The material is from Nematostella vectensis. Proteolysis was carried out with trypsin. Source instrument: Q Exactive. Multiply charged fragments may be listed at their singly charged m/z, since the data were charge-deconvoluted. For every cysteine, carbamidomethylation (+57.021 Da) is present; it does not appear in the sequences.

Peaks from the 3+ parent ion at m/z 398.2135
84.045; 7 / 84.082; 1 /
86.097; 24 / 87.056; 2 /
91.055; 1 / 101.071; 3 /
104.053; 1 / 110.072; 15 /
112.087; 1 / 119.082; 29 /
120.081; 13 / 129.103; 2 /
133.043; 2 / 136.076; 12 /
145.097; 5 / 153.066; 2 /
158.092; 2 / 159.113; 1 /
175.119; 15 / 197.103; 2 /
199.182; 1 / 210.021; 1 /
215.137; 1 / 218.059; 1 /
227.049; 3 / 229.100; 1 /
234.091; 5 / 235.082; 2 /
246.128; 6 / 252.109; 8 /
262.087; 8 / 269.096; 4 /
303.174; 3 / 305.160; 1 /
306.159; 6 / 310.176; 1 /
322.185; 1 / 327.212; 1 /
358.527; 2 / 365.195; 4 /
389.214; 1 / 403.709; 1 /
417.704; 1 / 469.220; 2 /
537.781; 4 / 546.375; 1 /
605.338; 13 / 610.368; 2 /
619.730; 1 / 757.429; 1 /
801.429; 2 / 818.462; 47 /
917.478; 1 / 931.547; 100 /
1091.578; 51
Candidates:
  TCLGRPSVFR	99%
Modifications: only the fixed ones | Elemental formula: C51H85N17O14S | Intensity explained: 68% | Bond coverage: 6 of 9 | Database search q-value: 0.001
Peak labels: 86.097 -> L/I immonium | 112.087 -> R-NH3 immonium | 120.081 -> F immonium | 133.043 -> C(cam) immonium | 158.092 -> y1-NH3 | 175.119 -> y1 | 234.091 -> a2 | 262.087 -> b2 | 303.174 -> y5++ | 305.160 -> y2-NH3 | 322.185 -> y2 | 327.212 -> int LGR | 537.781 -> y9-NH3++ | 605.338 -> y5 | 801.429 -> y7-NH3 | 818.462 -> y7 | 931.547 -> y8 | 1091.578 -> y9